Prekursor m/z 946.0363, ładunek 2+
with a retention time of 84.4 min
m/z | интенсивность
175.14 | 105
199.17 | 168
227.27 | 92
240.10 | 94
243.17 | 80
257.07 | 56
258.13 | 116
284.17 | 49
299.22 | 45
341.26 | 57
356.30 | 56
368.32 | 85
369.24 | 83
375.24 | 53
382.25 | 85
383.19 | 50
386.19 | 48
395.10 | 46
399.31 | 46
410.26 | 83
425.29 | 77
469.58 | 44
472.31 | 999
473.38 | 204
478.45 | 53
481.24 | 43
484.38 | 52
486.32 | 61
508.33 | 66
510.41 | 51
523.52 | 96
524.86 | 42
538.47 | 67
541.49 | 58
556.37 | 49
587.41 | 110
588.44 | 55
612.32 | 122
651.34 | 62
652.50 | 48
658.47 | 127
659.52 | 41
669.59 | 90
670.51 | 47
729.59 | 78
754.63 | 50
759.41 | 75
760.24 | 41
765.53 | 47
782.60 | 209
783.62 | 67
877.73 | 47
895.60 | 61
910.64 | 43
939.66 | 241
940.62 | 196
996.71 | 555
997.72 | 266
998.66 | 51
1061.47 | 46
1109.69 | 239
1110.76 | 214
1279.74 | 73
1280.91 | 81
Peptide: LIEQQGLLGPLAADPSLR
Probability correct: 99%
Formula: C84H143N23O26 | Precursor mass error: +0.3 ppm | Intensity explained: 63% | Bond coverage: 14 of 17 | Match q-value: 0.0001
Assignments: 472.31 -> y4 | 996.71 -> y10 | 997.72 -> y10 isotope | 939.66 -> y9 | 1109.69 -> y11 | 782.60 -> b7 | 473.38 -> y4 isotope | 199.17 -> a2 | 658.47 -> y6 | 612.32 -> b5 | 587.41 -> y5 | 175.14 -> y1 | 227.27 -> b2 | 669.59 -> b6 | 729.59 -> y7 | 1279.74 -> y13 | 783.62 -> b7 isotope | 651.34 -> b6-H2O | 895.60 -> b8 | 356.30 -> b3 | 588.44 -> y5 isotope | 375.24 -> y3 | 484.38 -> b4 | 754.63 -> a7 | 670.51 -> b6 isotope | 765.53 -> b7-NH3 | 877.73 -> b8-H2O | 659.52 -> y6 isotope

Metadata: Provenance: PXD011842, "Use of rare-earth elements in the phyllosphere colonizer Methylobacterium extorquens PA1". The sample is from Methylorubrum extorquens PA1. Conditions of this sample: strain: PA1; material: bacterial cells. The digesting enzyme was trypsin. Acquired on Orbitrap Fusion with HCD. Fragment tolerance: 0.5 m/z.